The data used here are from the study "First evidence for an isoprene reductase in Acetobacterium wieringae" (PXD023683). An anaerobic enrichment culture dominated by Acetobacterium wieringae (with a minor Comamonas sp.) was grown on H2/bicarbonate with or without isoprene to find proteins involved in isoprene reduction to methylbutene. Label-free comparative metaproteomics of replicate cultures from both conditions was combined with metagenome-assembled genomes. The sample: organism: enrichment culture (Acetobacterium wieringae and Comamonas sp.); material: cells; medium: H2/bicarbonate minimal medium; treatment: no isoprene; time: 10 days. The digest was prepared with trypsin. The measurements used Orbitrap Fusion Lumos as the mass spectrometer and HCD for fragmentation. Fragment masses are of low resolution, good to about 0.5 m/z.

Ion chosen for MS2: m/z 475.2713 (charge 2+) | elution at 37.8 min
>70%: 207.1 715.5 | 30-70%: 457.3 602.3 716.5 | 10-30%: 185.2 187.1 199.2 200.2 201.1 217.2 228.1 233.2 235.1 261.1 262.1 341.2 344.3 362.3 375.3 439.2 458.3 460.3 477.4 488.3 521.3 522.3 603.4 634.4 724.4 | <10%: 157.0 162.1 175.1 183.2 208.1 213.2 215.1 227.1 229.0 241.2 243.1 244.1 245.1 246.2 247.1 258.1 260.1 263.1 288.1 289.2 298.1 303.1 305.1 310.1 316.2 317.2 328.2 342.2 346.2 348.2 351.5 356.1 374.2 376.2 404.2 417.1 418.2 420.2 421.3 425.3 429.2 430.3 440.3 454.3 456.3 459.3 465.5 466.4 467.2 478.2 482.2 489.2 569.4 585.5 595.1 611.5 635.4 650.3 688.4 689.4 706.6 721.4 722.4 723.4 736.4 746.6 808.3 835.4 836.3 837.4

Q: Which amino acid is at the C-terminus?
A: K, lysine.

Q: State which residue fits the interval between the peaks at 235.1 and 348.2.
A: gap=113.1; residue=leucine or isoleucine (L/I); residue mass=113.1

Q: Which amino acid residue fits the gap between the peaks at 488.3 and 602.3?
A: Between the peaks lies a gap of 114.0, matching asparagine (N), for which the residue mass is 114.0.

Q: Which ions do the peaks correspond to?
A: y2 +DK 262.1, y3 +L 375.3, y4 +I 488.3, y5 +N 602.3, y6 +L 715.5, b2 +SF 235.1, b3 +L 348.2, b6 +NIL 688.4, b2-H2O 217.2, a2 207.1, prec-H2O++ 466.4, y5 13C 603.4, b6 13C 689.4, y6 13C 716.5

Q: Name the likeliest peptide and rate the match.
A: SFLNILDK
Confidence: 90%
Alternative assignments: none found

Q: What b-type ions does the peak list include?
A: b2, b3 and b6.

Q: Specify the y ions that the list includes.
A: y2, y3, y4, y5 and y6.